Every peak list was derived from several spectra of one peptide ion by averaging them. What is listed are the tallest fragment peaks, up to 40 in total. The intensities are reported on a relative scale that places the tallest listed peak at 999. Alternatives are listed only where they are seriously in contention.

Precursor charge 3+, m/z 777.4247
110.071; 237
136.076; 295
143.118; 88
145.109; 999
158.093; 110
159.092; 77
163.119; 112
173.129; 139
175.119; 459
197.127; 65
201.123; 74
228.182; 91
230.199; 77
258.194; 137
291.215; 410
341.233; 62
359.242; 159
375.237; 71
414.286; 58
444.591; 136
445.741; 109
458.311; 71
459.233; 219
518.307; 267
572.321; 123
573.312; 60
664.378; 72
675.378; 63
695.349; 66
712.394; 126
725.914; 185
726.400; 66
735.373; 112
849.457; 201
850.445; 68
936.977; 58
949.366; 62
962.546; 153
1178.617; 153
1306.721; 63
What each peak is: 136.076 -> immonium Y, 145.109 -> cleaved tag, 158.093 -> y1-NH3, 175.119 -> y1, 230.199 -> a1, 258.194 -> b1, 341.233 -> b2-H2O, 359.242 -> b2, 375.237 -> y3, 458.311 -> b3, 664.378 -> y6, 725.914 -> y12++, 849.457 -> y8, 936.977 -> y16++, 962.546 -> y9, 1178.617 -> y11
Candidate sequences:
#1 [iTRAQ4plex]-ITVSGYDK[iTRAQ4plex]SEIGQFAATVR | 0.99
Molecular formula: C98[13C]6H168N26[15N]2O32; Matched intensity: 53%; Bonds covered: 10 of 18; Order taken from the database: S4-D7, S9-E10, G12-Q13, F14-A16, T17-V18

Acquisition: The analysed material came from Arabidopsis thaliana. Fragmentation method: HCD.